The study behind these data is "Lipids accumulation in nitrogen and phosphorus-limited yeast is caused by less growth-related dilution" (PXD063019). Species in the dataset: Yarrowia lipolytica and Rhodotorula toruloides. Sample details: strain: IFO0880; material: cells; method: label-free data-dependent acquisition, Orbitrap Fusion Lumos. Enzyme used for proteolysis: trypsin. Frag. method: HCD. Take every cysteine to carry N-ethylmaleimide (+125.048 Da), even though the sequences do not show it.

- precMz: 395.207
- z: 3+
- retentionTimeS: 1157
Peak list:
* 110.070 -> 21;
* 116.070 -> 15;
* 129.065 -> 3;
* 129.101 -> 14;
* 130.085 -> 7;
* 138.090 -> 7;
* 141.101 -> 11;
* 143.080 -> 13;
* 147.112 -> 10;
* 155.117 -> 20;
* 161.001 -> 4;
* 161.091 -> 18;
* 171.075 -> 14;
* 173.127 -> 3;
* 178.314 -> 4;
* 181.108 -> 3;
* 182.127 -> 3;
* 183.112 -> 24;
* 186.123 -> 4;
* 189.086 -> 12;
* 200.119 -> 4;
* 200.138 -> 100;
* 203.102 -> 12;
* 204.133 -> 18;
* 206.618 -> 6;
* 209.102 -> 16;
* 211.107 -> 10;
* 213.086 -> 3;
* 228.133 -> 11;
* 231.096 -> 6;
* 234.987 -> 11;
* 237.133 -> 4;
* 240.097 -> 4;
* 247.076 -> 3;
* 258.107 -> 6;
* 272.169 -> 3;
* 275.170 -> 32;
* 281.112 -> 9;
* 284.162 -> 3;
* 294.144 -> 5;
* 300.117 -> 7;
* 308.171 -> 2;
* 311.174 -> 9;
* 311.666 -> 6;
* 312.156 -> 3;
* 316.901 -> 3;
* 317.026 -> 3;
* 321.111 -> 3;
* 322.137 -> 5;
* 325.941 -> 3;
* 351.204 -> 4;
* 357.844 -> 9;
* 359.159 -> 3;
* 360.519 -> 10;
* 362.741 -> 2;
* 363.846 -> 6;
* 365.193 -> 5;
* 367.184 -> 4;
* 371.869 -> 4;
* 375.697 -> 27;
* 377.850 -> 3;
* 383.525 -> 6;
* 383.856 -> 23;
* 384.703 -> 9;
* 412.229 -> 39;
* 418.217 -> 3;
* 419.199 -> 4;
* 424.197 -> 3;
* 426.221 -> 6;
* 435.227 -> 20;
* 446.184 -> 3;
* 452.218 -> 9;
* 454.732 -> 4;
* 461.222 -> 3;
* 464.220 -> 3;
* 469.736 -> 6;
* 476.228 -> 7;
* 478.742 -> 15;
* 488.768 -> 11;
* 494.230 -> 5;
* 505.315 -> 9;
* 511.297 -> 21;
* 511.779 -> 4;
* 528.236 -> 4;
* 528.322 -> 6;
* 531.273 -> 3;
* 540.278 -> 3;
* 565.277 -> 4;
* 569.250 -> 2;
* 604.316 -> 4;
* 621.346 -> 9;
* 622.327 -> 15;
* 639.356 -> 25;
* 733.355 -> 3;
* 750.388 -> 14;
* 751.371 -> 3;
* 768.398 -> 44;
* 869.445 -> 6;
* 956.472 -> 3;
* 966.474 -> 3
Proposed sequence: NLSTEQVHAGK
Posterior probability: 99%
PTMs: none | Calculated mass: 1182.5993 Da | Cleavages seen: 9 of 10 | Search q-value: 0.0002 | Measured neutral mass: 1182.599 Da
Identified fragments: 147.112 is y1 | 204.133 is y2 | 275.170 is y3 | 138.090 is y3(2+) | 412.229 is y4 | 206.618 is y4(2+) | 511.297 is y5 | 639.356 is y6 | 768.398 is y7 | 384.703 is y7(2+) | 869.445 is y8 | 435.227 is y8(2+) | 956.472 is y9 | 478.742 is y9(2+) | 228.133 is b2 | 129.101 is y1-H2O | 130.085 is y1-NH3 | 186.123 is y2-H2O | 622.327 is y6-NH3 | 311.666 is y6-NH3(2+) | 750.388 is y7-H2O | 751.371 is y7-NH3 | 375.697 is y7-H2O(2+) | 426.221 is y8-H2O(2+) | 469.736 is y9-H2O(2+) | 211.107 is b2-NH3 | 200.138 is a2 | 129.065 is internal AG | 161.091 is internal ST-CO | 171.075 is internal ST-H2O | 181.108 is internal HA-CO | 189.086 is internal ST | 203.102 is internal TE-CO | 209.102 is internal HA | 213.086 is internal TE-H2O | 231.096 is internal TE | 237.133 is internal VH | 240.097 is internal EQ-H2O | 258.107 is internal EQ | 308.171 is internal VHA | 365.193 is internal QVH | 446.184 is internal STEQ | 494.230 is internal EQVH | 110.070 is Imm-H